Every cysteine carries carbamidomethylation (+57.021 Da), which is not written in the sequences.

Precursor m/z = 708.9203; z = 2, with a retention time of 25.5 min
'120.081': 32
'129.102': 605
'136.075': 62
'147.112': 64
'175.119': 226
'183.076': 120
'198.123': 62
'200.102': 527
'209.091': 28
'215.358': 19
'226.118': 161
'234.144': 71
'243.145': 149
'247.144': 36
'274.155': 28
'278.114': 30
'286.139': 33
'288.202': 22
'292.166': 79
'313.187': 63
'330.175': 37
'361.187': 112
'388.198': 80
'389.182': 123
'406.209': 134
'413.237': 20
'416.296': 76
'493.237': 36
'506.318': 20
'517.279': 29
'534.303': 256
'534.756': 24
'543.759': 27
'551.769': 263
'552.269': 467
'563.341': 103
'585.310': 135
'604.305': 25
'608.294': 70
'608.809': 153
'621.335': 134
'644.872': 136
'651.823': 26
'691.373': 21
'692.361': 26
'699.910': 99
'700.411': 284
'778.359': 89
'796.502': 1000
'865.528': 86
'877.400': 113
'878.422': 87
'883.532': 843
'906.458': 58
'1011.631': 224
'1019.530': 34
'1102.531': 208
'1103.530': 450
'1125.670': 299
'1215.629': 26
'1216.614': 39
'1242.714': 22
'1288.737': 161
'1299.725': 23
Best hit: KYNKSPAQVLIR, 99%
PTMs: none | Bonds covered: 7 of 11 | Measured neutral mass: 1415.826 Da | Order not shown by the fragments: P6-L10
Fragment matches: 796.502 [y7]; 883.532 [y8]; 200.102 [AQ internal]; 1125.670 [y10]; 700.411 [prec-17^2]; 534.303 [b4]; 175.119 [y1]; 1011.631 [y9]; 1288.737 [y11]; 243.145 [NK internal]; 644.872 [y11^2]; 406.209 [b3]; 621.335 [b5]; 389.182 [b3-17]; 563.341 [y10^2]; 699.910 [prec-18^2]; 865.528 [y8-18]; 388.198 [b3-18]; 292.166 [b2]; 313.187 [KSP internal]; 136.075 [immonium Y]; 330.175 [NKS internal]; 493.237 [YNKS internal]; 278.114 [YN internal]; 517.279 [b4-17]; 274.155 [b2-18]; 604.305 [b5-17]; 288.202 [y2]; 1242.714 [b11]; 506.318 [y9^2]

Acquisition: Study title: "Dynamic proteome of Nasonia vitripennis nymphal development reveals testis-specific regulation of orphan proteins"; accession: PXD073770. Taxon: Nasonia vitripennis. Protein digestion was performed with trypsin. The data come from Q Exactive HF.